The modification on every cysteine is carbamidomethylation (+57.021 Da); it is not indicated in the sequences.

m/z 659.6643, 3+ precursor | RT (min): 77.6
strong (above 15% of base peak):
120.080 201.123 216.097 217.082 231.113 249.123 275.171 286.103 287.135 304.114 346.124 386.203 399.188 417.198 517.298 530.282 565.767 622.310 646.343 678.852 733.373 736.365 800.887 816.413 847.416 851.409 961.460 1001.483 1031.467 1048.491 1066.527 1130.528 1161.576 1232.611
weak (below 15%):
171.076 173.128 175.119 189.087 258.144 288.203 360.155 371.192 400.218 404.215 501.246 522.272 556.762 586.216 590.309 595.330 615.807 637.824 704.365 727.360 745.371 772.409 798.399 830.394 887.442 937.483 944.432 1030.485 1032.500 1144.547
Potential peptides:
  TDSLLSQALSNNSELEQK [99%]
Formula: C81H137N23O34
Precursor mass error: +0.6 ppm
Intensity explained: 60%
Protein match: Uncharacterized protein (KIW84_074098, A0A9D4VSV0)
Residues: 432-449
Species: Pisum sativum
Observed mass: 1975.971 Da
Order taken from the database: T1-D2, S6-Q7, Q17-K18
Interpreted peaks:
ion	m/z
internal-SL-CO	173.128
a2+	189.087
internal-SL	201.123
internal-SQ	216.097
b2+	217.082
y2-NH3+	258.144
y2+	275.171
b3-H2O+	286.103
internal-SQA	287.135
b3+	304.114
internal-LEQ	371.192
y3-H2O+	386.203
b4-H2O+	399.188
internal-LSQA	400.218
y3+	404.215
b4+	417.198
y4+	517.298
b5+	530.282
y5+	646.343
b7-H2O+	727.360
y6+	733.373
b7+	745.371
b8-H2O+	798.399
b8+	816.413
y7-NH3+	830.394
y7+	847.416
y8-NH3+	944.432
y8+	961.460
y9-H2O+	1030.485
y9-NH3+	1031.467
y9+	1048.491
y10-NH3+	1144.547
y10+	1161.576
y11+	1232.611
Probably co-isolated: EFTEDLLENDIHM(ox)TVR/3 at m/z 659.98, with y1+ 175.119, y4+ 522.272, y6+ 772.409, y7+ 887.442, y8+ 1001.483, y9+ 1130.528

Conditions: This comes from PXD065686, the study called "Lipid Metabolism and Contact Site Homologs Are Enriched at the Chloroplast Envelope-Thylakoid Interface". Organism of origin: Lathyrus oleraceus. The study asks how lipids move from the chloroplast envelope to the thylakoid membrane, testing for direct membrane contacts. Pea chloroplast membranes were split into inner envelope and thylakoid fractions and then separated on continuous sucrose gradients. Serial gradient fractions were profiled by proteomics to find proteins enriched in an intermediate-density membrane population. Sample conditions: material: chloroplast membrane fraction; extract: sucrose gradient membrane fraction, in-gel tryptic digest. Proteolytic enzyme: trypsin. Instrument = Orbitrap Eclipse.